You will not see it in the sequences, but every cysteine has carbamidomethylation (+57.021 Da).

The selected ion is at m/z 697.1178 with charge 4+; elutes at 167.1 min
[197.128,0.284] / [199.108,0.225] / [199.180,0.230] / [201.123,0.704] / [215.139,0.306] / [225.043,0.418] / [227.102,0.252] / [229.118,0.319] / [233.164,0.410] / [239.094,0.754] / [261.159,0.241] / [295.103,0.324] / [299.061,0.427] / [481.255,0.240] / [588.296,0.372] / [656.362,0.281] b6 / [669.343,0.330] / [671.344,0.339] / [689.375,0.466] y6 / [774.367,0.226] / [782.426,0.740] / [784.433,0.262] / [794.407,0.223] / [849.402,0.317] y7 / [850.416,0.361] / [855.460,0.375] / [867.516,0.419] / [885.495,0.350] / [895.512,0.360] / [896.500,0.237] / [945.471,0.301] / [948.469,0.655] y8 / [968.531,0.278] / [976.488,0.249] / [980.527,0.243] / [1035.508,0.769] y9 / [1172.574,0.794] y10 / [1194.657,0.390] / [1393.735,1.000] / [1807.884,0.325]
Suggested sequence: TEKPVTPLLFLTCLHSVCPQFAAR
How sure: very likely
Molecular formula: C126H201N33O34S2
Calculated monoisotopic mass: 2784.4455 Da
Precursor mass error: -1.2 ppm
Share of listed intensity explained: 21%
Bond coverage: 6 of 23
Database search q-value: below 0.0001
Protein match: Ubiquitin carboxyl-terminal hydrolase (A0A3Q0KII8)
Measured neutral mass: 2784.442 Da
Order taken from the database: T1-T6, P7-L14, P19-R24

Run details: Species: Schistosoma mansoni. The sample: material: male head; time: adult, 45 days after mouse infection; sex: male. Proteins were cut into peptides with trypsin.